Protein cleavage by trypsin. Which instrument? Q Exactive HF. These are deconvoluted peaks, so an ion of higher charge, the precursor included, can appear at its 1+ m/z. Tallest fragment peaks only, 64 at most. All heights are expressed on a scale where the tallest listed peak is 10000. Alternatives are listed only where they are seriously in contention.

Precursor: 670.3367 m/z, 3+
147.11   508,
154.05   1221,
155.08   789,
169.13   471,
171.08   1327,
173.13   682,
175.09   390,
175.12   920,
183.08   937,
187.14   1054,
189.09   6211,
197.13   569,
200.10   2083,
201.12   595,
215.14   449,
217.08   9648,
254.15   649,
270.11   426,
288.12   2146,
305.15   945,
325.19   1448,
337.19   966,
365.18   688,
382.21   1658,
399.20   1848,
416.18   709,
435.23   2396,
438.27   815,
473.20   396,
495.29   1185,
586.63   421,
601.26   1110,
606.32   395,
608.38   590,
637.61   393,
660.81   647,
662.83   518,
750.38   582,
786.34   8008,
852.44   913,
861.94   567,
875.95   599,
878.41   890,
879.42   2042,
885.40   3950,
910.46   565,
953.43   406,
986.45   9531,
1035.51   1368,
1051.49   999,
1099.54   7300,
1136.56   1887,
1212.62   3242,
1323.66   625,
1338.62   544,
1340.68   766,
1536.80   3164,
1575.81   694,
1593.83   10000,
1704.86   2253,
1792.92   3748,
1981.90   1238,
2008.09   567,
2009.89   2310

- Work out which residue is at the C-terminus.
  K, that is, lysine.

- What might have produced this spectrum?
  SEAQGPVQILTVGQSDHDK, 0.99

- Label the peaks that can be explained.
  y(1) at 147.11, y(3) at 399.20, y(3)^2+ at 200.10, y(5) at 601.26, y(7) at 786.34, y(8) at 885.40, y(9) at 986.45, y(10) at 1099.54, y(11) at 1212.62, y(12) at 1340.68, y(14) at 1536.80, y(15) at 1593.83, y(17) at 1792.92, b(2) at 217.08, b(3) at 288.12, b(4) at 416.18, b(5) at 473.20, b(9) at 910.46, y(12)-17 at 1323.66, y(15)-18 at 1575.81, y(16)-17 at 1704.86, y(16)-18^2+ at 852.44, b(3)-18 at 270.11, a(2) at 189.09, internal GP at 155.08, internal PV-28 at 169.13, internal TV-28 at 173.13, internal LT-28 at 187.14, internal PV at 197.13, internal TV at 201.12, internal LT at 215.14, internal GPV at 254.15, internal PVQ at 325.19, internal QGPV at 382.21, internal PVQI at 438.27